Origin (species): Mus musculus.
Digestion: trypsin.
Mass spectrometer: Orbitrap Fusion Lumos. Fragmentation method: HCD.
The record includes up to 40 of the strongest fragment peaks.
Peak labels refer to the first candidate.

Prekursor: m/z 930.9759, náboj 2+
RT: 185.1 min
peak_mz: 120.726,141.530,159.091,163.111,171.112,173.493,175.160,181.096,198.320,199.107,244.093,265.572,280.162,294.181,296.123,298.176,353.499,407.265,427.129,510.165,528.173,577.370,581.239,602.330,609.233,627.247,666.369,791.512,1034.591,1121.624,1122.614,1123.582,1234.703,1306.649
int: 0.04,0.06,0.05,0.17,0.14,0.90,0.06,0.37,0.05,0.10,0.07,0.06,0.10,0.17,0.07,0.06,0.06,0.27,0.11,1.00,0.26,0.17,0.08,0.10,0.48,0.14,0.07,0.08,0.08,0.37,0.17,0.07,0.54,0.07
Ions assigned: int(IG) (171.112) | int(PT-H2O) (181.096) | int(PT) (199.107) | int(NE) (244.093) | y2+ (294.181) | int(PTV) (298.176) | y3+ (407.265) | b4+ (427.129) | b5-H2O+ (510.165) | b5+ (528.173) | y5+ (577.370) | b6-H2O+ (609.233) | b6+ (627.247) | y7+ (791.512) | y9+ (1034.591) | y10+ (1121.624) | y11+ (1234.703)
Best hit: C[Pyro-carbamidomethyl]ADPTVLSNETIGIIFK 70%
Neutral mass: 1859.937 Da